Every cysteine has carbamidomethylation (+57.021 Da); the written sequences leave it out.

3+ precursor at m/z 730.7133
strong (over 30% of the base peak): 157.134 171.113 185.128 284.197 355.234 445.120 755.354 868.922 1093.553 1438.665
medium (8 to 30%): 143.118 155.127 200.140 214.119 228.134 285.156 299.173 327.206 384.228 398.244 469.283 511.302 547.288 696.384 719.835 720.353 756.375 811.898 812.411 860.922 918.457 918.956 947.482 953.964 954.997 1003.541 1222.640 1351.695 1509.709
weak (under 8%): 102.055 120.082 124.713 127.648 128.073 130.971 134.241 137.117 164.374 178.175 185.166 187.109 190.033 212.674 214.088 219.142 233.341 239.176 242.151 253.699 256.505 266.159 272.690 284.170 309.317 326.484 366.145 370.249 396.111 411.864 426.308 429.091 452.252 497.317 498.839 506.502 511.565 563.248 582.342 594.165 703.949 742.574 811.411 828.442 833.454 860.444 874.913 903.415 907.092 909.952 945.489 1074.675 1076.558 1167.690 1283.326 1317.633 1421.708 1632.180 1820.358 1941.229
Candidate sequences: {"ALVAVNLASEEPYHNALNEK[+8.0142]": "very high"}
Precursor mass error: -1.2 ppm
Intensity explained: 61%
Bond coverage: 13 of 19
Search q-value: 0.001
Taxon: Escherichia coli
Residues the ladder does not order: A1-L2, S9-E11, P12-H14, L17-N18
Explained peaks:
185.128  b2
157.134  a2
284.197  b3
1093.553  y9
755.354  y13^2+
868.922  y15^2+
1438.665  y12
355.234  b4
171.113  internal VA
285.156  internal AVN
811.898  y14^2+
918.956  y16^2+ iso1
953.964  y17^2+
719.835  y12^2+
228.134  internal NL
1509.709  y13
918.457  y16^2+
214.119  internal VN
299.173  internal NLA
547.288  y9^2+
200.140  internal NL-CO
143.118  internal VA-CO
696.384  y6
511.302  y4
155.127  y1
384.228  internal VAVN
582.342  y5
137.117  y1-H2O
284.170  y2
102.055  imm E
909.952  y16-NH3^2+
266.159  y2-H2O
945.489  b18-NH3^2+

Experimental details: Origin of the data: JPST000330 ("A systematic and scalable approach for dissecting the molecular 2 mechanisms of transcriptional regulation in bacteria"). Sample source (organism): Escherichia coli. The proteins were cleaved with trypsin. Which instrument and fragmentation? LTQ Orbitrap Elite and HCD.